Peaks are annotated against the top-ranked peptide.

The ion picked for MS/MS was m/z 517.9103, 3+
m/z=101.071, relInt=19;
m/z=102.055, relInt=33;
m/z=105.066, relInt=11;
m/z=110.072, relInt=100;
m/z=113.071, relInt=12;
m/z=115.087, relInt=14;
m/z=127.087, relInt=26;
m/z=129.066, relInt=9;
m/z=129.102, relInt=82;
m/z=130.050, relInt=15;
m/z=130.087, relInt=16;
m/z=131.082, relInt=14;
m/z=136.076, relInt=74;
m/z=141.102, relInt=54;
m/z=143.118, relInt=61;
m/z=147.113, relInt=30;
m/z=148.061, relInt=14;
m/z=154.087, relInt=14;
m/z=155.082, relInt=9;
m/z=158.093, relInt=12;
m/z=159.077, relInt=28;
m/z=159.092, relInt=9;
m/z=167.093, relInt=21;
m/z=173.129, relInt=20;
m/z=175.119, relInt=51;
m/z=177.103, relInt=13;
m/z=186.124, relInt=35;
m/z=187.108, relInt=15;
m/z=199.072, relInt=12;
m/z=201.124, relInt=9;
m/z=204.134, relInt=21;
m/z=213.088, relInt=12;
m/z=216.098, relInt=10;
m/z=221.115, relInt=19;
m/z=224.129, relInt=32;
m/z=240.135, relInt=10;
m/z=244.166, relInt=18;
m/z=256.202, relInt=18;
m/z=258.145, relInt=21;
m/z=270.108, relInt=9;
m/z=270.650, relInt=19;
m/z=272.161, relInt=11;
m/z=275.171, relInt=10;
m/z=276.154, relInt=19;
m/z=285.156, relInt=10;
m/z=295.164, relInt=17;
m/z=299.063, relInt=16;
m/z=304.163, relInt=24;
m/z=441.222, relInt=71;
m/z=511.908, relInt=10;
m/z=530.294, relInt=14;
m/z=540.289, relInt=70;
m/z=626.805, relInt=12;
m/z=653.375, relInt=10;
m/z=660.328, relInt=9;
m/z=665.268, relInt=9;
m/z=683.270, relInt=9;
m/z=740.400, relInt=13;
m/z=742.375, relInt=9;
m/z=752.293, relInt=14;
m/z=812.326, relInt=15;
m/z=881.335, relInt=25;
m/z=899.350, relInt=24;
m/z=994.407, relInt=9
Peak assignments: 101.071 is imm Q; 102.055 is imm E; 110.072 is imm H; 158.093 is y1-NH3; 175.119 is y1; 199.072 is b2-NH3; 216.098 is b2; 221.115 is y3++; 270.650 is y4++; 304.163 is y2; 441.222 is y3; 511.908 is p-H2O+++; 540.289 is y4; 653.375 is y5; 665.268 is b6-H2O; 683.270 is b6; 740.400 is y6; 812.326 is b7; 881.335 is b8-H2O; 899.350 is b8
Candidates: {"SQH[Carbamidomethyl]GESESIVHER": "60%", "SQHGE[Carbamidomethyl]SESIVHER": "10%"}
The peaks do not settle the modification site.
Observed mass: 1550.709 Da

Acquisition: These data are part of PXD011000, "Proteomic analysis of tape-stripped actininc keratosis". Sample origin: Homo sapiens. The sample: material: skin stratum corneum (tape strip); clinical group: normal skin. Protease for the digest: trypsin. The peptide ions were fragmented by HCD; the mass spectrometer was Q Exactive.